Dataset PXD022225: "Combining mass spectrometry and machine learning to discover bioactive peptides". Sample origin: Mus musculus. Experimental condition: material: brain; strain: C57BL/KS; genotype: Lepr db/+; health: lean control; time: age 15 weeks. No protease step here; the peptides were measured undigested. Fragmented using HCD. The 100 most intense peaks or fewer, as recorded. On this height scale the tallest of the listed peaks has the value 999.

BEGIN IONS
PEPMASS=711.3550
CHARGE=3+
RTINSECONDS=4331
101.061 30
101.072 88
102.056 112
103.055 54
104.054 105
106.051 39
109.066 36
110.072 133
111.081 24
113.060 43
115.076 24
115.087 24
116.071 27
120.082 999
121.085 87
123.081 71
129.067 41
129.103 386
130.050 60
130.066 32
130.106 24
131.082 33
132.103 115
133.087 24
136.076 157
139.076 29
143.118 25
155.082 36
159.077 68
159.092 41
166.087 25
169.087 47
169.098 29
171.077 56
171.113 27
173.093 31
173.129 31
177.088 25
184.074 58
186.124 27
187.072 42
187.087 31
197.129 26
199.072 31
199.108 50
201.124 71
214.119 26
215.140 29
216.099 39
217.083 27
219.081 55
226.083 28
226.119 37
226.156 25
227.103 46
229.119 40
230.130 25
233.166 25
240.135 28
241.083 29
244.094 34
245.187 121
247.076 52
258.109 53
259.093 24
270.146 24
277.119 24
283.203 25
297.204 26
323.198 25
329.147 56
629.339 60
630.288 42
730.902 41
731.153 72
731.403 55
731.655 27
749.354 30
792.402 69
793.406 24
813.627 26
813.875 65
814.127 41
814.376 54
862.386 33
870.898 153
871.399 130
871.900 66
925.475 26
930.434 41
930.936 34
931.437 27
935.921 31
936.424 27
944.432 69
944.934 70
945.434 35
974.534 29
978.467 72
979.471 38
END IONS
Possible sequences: {"GTGGRSIYGEKFEDENFIL": "99%"}
Modifications: none
Molecular formula: C95H142N24O32
Theoretical neutral mass: 2131.0222 Da
Matched intensity: 46%
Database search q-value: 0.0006
Protein's organism: Mus musculus
Annotation:
132.103,y1+
245.187,y2+
159.077,b2+
216.099,b3+
629.339,b7+
792.402,b8+
978.467,b10+
749.354,b14++
813.875,b15++
870.898,b16++
944.432,b17++
862.386,y7-NH3+
935.921,b17-NH3++
131.082,a2+
102.056,imm E
120.082,imm F
136.076,imm Y
121.085,imm F isotope
793.406,b8+ isotope
814.376,b15++ isotope
871.399,b16++ isotope
871.900,b16++ 2nd isotope
936.424,b17-NH3++ isotope
944.934,b17++ isotope
945.434,b17++ 2nd isotope
979.471,b10+ isotope